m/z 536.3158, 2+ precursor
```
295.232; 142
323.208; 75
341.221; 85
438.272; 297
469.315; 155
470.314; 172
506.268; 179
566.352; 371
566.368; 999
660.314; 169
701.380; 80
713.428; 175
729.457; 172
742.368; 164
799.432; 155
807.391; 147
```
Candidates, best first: unassigned
Measured neutral mass: 1070.617 Da

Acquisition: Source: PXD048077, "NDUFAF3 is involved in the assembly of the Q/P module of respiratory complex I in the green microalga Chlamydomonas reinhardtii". Sample source (organism): Chlamydomonas reinhardtii. The study asks how mitochondrial complex I, including the ferredoxin bridge and carbonic anhydrase domain, is assembled in Chlamydomonas reinhardtii, focusing on the assembly factor NDUFAF3. Mitochondria from a strain with C-terminally 3xFLAG-tagged NDUFAF3 were used for anti-FLAG immunoprecipitations, compared with wild-type mitochondria. Protein G immunoprecipitations with or without TYKY antibodies were also run, and interacting proteins were identified by mass spectrometry. The sample: material: purified mitochondria; extract: immunoprecipitation eluate. The digesting enzyme was trypsin. Instrument for these spectra: Q Exactive.